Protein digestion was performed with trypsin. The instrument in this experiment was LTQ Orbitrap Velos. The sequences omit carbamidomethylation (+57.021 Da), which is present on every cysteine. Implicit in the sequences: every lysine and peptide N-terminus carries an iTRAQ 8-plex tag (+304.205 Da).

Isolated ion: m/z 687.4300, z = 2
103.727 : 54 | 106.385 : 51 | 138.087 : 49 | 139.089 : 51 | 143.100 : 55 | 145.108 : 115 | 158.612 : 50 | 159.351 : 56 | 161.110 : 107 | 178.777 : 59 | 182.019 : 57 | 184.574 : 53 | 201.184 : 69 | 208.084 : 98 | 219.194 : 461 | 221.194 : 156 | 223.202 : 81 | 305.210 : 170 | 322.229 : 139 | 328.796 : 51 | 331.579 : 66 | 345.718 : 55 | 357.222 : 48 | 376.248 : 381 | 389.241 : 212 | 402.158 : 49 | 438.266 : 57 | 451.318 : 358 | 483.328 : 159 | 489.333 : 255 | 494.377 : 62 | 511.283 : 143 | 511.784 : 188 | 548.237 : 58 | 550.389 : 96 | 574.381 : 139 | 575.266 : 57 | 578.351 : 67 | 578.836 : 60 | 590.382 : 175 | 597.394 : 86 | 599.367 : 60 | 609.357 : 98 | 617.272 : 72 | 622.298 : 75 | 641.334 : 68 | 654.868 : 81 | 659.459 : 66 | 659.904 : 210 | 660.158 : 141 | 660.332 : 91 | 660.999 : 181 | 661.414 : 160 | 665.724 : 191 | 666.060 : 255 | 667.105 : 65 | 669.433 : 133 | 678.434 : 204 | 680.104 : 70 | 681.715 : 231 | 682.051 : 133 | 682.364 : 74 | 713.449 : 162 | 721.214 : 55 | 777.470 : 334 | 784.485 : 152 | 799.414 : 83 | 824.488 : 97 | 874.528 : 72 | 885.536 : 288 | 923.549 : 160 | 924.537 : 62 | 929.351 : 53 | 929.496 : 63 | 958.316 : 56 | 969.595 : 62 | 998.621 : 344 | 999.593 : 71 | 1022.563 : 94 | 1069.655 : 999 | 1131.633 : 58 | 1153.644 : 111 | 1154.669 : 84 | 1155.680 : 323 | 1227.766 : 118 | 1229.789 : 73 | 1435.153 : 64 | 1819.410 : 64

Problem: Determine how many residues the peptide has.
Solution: 7 residues.

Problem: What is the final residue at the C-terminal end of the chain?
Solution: K, that is, lysine.

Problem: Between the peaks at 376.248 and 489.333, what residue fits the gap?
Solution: Observed 113.085, residue mass 113.084, matched to leucine or isoleucine (L/I).

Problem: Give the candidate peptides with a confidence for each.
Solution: ALTAYVK (confidence 99%)

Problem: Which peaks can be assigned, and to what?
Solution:
376.248 b1
451.318 y1
998.621 y6
885.536 y5
489.333 b2
678.434 prec-H2O²⁺
590.382 b3
305.210 intact tag
713.449 y3
923.549 b6
661.414 b4
784.485 y4
824.488 b5
550.389 y2

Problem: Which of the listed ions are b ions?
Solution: b1, b2, b3, b4, b5 and b6.

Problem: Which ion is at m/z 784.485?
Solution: mz=784.485; ion=y4; description=the last 4 residues (AYVK), charge 1+

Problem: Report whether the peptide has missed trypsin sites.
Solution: No missed cleavages.